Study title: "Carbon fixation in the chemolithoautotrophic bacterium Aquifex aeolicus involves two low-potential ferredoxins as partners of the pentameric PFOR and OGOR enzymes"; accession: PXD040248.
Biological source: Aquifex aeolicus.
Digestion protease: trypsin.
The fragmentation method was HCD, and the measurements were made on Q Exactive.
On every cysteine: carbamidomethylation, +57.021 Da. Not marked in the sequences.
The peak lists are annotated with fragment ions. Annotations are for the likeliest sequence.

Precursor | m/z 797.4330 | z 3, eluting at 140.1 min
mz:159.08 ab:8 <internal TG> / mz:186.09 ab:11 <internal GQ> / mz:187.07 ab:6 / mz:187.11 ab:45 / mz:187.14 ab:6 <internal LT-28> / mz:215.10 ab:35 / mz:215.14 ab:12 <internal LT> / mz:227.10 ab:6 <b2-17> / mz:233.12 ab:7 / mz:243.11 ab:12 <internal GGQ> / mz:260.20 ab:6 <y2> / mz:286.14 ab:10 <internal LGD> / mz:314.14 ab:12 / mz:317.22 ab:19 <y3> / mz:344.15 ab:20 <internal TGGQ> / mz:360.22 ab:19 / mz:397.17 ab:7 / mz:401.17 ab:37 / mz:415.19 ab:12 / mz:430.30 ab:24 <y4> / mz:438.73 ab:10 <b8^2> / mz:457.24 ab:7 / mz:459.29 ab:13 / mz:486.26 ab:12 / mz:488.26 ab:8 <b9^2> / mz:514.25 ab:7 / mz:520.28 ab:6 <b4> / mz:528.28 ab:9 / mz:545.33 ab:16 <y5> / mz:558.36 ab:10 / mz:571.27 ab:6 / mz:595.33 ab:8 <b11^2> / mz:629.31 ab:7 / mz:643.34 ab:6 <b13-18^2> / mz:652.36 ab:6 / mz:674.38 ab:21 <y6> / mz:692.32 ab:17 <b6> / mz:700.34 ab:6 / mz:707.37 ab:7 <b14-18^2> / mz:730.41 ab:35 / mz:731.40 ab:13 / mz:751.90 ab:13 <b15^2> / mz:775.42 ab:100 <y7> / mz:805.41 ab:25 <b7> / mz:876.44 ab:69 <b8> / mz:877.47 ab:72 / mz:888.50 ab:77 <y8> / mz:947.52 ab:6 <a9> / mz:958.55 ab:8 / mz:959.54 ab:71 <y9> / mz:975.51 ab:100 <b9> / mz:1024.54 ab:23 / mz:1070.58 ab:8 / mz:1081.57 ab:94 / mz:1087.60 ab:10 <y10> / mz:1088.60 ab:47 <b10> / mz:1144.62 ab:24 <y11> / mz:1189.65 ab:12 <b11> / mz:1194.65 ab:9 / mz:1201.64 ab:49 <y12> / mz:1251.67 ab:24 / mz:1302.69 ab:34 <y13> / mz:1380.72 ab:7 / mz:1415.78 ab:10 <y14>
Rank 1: KDYLGDIAVLTGGQAITEDLGIK
Confidence in the match: 99%
Modifications: none
Elemental formula: C106H176N26O36
Theoretical neutral mass: 2389.2741 Da
Mass error: +1.3 ppm
Explained intensity: 61%
Bonds covered: 17 of 22
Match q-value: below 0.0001
Protein's organism: Aquifex aeolicus
Further peaks fit a co-eluting peptide: DVEGLGFFGDVVNVK, charge 2, m/z 797.91; its peaks: b2 215.10, y3 360.22, b4 401.17, y4 459.29, b5 514.25, y5 558.36, b6 571.27, y7 730.41, y9 1024.54, y10 1081.57, y11 1194.65, y12 1251.67, y13 1380.72